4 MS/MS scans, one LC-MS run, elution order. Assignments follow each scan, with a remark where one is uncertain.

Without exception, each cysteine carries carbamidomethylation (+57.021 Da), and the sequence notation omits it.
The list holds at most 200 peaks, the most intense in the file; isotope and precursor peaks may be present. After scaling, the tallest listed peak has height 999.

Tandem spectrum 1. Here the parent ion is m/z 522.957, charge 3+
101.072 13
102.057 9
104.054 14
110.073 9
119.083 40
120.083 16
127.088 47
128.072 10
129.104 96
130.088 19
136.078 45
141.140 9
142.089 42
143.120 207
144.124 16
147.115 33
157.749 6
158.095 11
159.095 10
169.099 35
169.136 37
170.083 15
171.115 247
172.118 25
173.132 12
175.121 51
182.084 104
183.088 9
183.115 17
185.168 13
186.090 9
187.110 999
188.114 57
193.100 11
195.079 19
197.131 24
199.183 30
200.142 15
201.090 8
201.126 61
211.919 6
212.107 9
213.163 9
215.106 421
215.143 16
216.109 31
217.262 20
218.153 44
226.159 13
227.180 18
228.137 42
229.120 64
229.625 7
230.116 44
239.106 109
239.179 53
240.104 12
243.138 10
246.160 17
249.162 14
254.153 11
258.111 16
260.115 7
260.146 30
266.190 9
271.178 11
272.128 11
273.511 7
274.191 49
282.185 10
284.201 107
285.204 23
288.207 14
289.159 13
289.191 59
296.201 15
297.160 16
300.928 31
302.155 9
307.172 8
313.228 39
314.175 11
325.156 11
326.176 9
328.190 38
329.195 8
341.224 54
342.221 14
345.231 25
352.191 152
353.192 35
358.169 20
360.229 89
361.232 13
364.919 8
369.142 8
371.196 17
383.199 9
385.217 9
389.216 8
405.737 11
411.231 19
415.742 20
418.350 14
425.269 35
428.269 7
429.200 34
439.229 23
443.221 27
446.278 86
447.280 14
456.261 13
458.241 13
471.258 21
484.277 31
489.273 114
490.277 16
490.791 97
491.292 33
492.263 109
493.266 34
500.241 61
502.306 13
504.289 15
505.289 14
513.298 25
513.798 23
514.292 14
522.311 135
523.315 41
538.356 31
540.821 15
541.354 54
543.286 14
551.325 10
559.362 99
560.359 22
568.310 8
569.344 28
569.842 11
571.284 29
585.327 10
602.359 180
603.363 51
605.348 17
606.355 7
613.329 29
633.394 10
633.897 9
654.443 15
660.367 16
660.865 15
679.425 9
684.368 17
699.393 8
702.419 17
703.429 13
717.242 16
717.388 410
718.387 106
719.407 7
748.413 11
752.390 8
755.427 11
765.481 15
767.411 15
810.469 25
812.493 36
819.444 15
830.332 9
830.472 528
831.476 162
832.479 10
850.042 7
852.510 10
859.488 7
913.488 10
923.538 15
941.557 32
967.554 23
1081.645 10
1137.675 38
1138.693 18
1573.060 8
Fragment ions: 489.273 is y12+++; 175.121 is y1; 230.116 is b2; 425.269 is y3; 538.356 is y4; 484.277 is y8++; 967.554 is y8; 605.348 is y10++; 660.367 is y11-H2O++; 660.865 is y11-H2O++ iso1; 765.481 is y6; 540.821 is y9++; 288.207 is y2; 101.072 is imm(Q); 271.178 is y2-NH3; 158.095 is y1-NH3; 852.510 is y7; 212.107 is b2-H2O; 110.073 is imm(H); 102.057 is imm(E)
Rank 1: TQQELN[Deamidated]SNLLHLR (unlikely, 30%)

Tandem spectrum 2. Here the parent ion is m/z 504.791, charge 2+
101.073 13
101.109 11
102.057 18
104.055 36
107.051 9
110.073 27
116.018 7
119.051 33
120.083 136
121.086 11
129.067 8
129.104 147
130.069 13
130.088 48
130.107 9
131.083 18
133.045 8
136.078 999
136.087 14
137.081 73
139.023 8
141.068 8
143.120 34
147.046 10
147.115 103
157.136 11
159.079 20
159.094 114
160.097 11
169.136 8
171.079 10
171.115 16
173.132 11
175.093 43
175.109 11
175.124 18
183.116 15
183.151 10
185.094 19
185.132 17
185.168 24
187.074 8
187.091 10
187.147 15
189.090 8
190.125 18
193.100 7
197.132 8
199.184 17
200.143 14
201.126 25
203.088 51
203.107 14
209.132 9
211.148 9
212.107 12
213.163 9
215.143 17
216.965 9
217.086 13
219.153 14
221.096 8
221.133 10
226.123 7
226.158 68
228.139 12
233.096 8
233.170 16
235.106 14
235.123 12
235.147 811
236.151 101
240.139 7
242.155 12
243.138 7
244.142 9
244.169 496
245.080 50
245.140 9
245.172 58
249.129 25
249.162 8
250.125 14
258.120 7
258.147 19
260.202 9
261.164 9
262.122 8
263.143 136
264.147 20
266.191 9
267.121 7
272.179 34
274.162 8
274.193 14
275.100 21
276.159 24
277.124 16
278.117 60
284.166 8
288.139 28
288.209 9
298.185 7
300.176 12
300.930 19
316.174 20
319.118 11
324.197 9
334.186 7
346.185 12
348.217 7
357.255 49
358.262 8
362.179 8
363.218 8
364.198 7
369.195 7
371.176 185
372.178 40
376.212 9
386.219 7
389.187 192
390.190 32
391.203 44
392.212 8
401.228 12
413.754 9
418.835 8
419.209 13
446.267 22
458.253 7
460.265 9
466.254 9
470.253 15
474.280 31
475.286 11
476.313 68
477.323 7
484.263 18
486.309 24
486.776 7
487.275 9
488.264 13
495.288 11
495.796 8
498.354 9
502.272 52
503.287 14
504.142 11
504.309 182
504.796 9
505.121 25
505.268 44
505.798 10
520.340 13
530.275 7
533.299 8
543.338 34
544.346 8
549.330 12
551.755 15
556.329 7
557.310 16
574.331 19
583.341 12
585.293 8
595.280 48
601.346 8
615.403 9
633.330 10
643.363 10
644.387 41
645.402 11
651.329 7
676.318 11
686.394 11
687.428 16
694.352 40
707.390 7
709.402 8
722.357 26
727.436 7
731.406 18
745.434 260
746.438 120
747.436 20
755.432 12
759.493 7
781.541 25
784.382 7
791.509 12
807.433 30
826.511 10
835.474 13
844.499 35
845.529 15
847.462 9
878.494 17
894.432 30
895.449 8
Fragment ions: 136.078 is imm(Y); 235.147 is a2; 244.169 is y2; 745.434 is y6; 389.187 is int TTW; 371.176 is int TTW-H2O; 129.104 is y1-H2O; 263.143 is b2; 746.438 is y6 iso1; 159.094 is imm(W); 147.115 is y1; 236.151 is a2 iso1; 137.081 is imm(Y) iso1; 226.158 is y2-H2O; 245.172 is y2 iso1; 502.272 is int TTWI; 357.255 is y3; 130.088 is y1-NH3; 644.387 is y5; 372.178 is int TTW-H2O iso1; 844.499 is y7; 543.338 is y4; 272.179 is int WI-CO; 390.190 is int TTW iso1; 288.139 is int TW; 201.126 is int VT; 264.147 is b2 iso1; 747.436 is y6 iso2; 185.094 is int TT-H2O; 183.116 is int VT-H2O; 203.107 is int TT; 346.185 is b3-H2O; 300.176 is int WI; 175.109 is int TT-CO; 101.109 is imm(K); 173.132 is int VT-CO; 495.288 is precursor-H2O++; 160.097 is imm(W) iso1; 183.151 is int IP-CO; 413.754 is y7-H2O++; 130.107 is y1-H2O iso1; 211.148 is int IP; 358.262 is y3 iso1; 544.346 is y4 iso1; 651.329 is b5
Rank 1: YVTTWIPK isolated at M+1 (confident, 99%)
Theoretical neutral mass: 1006.5488 Da
Backbone bonds with an ion: 7 of 7

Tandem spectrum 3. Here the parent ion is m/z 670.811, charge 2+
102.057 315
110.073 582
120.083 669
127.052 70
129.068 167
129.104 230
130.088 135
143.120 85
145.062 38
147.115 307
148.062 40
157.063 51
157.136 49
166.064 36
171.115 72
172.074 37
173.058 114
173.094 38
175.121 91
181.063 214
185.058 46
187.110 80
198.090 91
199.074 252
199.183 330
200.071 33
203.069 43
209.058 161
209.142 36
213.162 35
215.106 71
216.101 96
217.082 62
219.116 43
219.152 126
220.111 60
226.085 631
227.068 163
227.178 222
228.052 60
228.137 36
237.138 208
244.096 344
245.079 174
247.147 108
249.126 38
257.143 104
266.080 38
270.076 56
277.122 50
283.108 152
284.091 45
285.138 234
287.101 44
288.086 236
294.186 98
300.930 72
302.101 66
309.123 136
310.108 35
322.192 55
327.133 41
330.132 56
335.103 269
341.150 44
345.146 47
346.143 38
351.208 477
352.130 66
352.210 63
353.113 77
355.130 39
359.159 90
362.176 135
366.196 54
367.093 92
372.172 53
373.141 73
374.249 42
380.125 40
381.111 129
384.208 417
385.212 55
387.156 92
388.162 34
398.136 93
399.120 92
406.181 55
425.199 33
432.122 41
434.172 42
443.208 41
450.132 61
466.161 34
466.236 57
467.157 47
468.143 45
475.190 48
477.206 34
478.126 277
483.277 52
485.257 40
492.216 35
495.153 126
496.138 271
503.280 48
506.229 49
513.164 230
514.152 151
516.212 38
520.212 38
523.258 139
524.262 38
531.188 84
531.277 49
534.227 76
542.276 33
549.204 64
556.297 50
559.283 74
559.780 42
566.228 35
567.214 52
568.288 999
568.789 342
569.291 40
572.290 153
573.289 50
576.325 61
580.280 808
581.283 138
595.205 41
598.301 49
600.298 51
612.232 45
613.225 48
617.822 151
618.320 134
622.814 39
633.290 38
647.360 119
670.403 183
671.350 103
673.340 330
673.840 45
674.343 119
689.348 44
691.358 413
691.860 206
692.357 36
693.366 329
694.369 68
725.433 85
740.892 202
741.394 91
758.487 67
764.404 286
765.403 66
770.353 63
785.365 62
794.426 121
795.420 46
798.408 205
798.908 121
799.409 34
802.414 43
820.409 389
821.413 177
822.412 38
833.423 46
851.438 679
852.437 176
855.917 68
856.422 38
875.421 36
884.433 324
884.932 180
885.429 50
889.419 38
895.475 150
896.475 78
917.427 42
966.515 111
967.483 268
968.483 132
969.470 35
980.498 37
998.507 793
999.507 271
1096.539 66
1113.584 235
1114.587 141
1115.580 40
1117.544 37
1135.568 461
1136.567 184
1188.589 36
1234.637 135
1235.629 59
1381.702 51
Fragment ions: 120.083 is imm(F); 226.085 is b3-H2O; 820.409 is y6; 244.096 is b3; 673.340 is y5; 102.057 is imm(E); 967.483 is y7; 821.413 is y6 iso1; 129.068 is b2; 572.290 is y4; 968.483 is y7 iso1; 674.343 is y5 iso1; 216.101 is a3; 175.121 is y1; 373.141 is b4; 322.192 is y2; 573.289 is y4 iso1; 345.146 is a4; 485.257 is y3; 355.130 is b4-H2O; 520.212 is b5; 822.412 is y6 iso2; 492.216 is a5
Rank 1: AGDEFFTSYFR isolated at M+1 (confident, 99%)
Theoretical neutral mass: 1338.5881 Da
Backbone bonds with an ion: 9 of 10

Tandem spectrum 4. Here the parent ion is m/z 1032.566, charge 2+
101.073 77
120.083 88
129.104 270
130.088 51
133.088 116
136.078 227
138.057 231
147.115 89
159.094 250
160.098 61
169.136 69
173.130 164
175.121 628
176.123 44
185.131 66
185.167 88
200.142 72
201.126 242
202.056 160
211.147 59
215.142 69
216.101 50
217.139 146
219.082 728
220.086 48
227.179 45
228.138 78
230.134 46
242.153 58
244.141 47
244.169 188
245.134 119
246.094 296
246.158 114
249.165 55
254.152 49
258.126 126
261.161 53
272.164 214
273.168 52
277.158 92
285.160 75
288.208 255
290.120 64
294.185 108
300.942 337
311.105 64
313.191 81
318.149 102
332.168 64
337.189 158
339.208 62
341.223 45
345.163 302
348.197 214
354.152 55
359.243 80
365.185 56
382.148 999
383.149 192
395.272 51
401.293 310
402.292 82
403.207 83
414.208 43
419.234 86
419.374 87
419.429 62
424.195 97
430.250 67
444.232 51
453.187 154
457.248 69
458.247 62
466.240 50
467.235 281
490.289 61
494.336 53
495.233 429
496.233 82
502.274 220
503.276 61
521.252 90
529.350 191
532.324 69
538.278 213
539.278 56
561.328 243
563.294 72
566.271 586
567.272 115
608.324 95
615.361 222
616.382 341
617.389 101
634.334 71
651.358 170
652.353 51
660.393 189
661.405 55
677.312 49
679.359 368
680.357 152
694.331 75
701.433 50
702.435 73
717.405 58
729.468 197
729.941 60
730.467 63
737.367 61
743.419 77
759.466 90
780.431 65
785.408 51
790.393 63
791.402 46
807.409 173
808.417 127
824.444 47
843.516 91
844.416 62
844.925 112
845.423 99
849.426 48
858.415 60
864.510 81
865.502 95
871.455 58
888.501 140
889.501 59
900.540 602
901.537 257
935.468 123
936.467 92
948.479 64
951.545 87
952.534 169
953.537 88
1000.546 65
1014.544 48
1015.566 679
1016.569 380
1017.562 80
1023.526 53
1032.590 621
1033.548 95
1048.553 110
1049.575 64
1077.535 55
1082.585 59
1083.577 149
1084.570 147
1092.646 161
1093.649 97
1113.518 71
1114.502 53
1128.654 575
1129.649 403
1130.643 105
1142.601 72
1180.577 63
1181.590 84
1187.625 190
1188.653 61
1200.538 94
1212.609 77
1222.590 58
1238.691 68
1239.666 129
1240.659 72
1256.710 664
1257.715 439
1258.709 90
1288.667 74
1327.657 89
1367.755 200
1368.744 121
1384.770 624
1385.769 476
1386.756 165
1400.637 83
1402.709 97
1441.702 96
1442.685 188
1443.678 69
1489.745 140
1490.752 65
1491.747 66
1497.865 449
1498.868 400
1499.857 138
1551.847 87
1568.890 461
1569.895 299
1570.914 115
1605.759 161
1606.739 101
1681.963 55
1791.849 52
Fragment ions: 382.148 is b3; 219.082 is b2; 1015.566 is y9; 1256.710 is y11; 175.121 is y1; 1384.770 is y12; 900.540 is y8; 566.271 is b5; 1128.654 is y10; 1385.769 is y12 iso1; 1568.890 is y14; 1497.865 is y13; 1257.715 is y11 iso1; 495.233 is b4; 1129.649 is y10 iso1; 1498.868 is y13 iso1; 1016.569 is y9 iso1; 679.359 is b6; 616.382 is y5; 401.293 is y3; 1569.895 is y14 iso1; 467.235 is a4; 901.537 is y8 iso1; 288.208 is y2; 201.126 is int LS; 136.078 is imm(Y); 615.361 is b6-CH4SO; 502.274 is b5-CH4SO; 348.197 is int YLA; 538.278 is a5; 1367.755 is y12-NH3; 729.468 is y6; 383.149 is b3 iso1; 529.350 is y4; 807.409 is b7; 651.358 is a6; 173.130 is int LS-CO; 680.357 is b6 iso1; 1239.666 is y11-NH3; 808.417 is b7 iso1; 935.468 is b8; 567.272 is b5 iso1; 1048.553 is b9; 1130.643 is y10 iso2; 318.149 is b3-CH4SO; 617.389 is y5 iso1; 424.195 is int M[Oxidation]YL; 277.158 is int YL; 936.467 is b8 iso1; 843.516 is y7; 1258.709 is y11 iso2; 1551.847 is y14-NH3; 496.233 is b4 iso1; 313.191 is int ALQ; 228.138 is int NL; 101.073 is imm(Q); 743.419 is b7-CH4SO; 285.160 is int GNL; 200.142 is int NL-CO; 1240.659 is y11-NH3 iso1; 1238.691 is y11-H2O; 185.131 is int LA; 730.467 is y6 iso1; 790.393 is b7-NH3; 503.276 is b5-CH4SO iso1; 242.153 is int LQ; 539.278 is a5 iso1; 1681.963 is y15; 249.165 is int YL-CO; 354.152 is a3; 216.101 is int SQ; 220.086 is b2 iso1; 791.402 is b7-NH3 iso1; 227.179 is int LI; 176.123 is y1 iso1
Rank 1: AM[Oxidation]YLALQQLDGNLSQLIR isolated at M+1 (confident, 99%)
Theoretical neutral mass: 2062.0881 Da
Backbone bonds with an ion: 16 of 17

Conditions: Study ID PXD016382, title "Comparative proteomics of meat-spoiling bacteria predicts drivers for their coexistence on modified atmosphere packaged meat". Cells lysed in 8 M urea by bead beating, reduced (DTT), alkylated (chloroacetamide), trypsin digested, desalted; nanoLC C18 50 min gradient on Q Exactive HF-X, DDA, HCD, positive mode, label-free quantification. Recorded for this sample: material: bacterial cells; medium: meat simulation medium; time: exponential growth phase. The proteins underwent trypsin digestion. Instrument: Q Exactive HF-X, HCD.